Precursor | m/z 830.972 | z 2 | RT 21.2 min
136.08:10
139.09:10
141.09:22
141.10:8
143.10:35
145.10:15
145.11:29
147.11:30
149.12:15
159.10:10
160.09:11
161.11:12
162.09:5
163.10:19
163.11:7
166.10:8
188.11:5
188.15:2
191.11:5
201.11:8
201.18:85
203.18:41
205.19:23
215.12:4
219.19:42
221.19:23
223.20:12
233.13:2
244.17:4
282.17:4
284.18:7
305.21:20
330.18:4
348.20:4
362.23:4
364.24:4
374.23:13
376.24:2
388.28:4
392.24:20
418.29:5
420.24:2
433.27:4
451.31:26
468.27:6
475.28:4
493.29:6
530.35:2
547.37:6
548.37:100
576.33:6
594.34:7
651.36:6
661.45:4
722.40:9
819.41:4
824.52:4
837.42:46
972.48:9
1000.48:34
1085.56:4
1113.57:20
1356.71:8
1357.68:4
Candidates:
  [+304.2054]-STTGADYIPK[+304.2054] - 99%
Calculated monoisotopic mass: 1659.9293 Da; Explained intensity: 37%; Bonds covered: 9 of 9
Annotated peaks: 136.08 Imm-Y; 305.21 tag ion; 364.24 a1; 392.24 b1; 451.31 y1; 475.28 b2-H2O; 493.29 b2; 530.35 y2-H2O; 548.37 y2; 576.33 b3-H2O; 594.34 b3; 651.36 b4; 661.45 y3; 722.40 b5; 819.41 b6-H2O; 824.52 y4; 837.42 b6; 972.48 a7; 1000.48 b7; 1113.57 b8

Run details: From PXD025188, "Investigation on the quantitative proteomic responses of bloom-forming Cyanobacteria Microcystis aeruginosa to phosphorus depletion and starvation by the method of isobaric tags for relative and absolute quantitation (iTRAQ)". This sample is of Microcystis aeruginosa origin. Experimental condition: strain: FACHB-905; material: cells; medium: BG-11 with varied phosphorus; time: 7 days; mixed conditions: phosphorus 5.4 mg/L (2 replicates), 0.054 mg/L (3 replicates), 0 mg/L (3 replicates); fraction: SCX fraction 7. Digestion was done with trypsin. Data were collected with HCD fragmentation on Q Exactive HF.